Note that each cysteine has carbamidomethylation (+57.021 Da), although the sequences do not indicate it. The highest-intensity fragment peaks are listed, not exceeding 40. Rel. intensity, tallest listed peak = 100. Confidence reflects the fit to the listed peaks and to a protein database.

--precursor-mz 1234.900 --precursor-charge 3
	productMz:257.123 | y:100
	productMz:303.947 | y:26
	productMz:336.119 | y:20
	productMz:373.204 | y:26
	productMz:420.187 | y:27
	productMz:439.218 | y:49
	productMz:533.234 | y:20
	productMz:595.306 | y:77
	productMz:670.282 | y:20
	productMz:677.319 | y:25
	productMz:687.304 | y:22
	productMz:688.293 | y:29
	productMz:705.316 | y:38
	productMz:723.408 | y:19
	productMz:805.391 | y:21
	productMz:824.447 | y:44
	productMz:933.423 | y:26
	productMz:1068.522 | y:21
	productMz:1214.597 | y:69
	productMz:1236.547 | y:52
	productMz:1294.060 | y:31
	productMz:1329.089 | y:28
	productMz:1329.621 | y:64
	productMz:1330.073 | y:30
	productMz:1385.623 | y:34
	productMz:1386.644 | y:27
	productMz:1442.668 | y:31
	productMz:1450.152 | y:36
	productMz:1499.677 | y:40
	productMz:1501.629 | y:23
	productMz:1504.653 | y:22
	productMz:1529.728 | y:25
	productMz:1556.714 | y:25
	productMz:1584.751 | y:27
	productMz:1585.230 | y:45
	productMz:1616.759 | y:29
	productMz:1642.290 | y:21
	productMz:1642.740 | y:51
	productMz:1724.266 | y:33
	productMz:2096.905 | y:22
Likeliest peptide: AGQYDGLVELATICALCNDSSLDFNETKGVYEK plus a sodium ion in place of a proton (+21.982 Da), site not determined (low, 40%)
Neutral mass: 3701.678 Da
Peak annotations: b3 at 257.123; int(YDG) at 336.119; b4 at 420.187; y3 at 439.218; y5 at 595.306; a7 at 677.319; b7-H2O at 687.304; b7-NH3 at 688.293; b7 at 705.316; y6 at 723.408; y7 at 824.447; b9 at 933.423; y10 at 1214.597; y23²⁺ at 1329.089; y11 at 1329.621; y24²⁺ at 1385.623; y25²⁺ at 1450.152; y26²⁺ at 1499.677; y13 at 1529.728; y28²⁺ at 1584.751; y14 at 1616.759

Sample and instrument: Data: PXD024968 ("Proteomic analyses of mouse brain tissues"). Biological source: Mus musculus. Digestion was done with trypsin. Peptides were fragmented with HCD and the spectra were recorded on Q Exactive HF.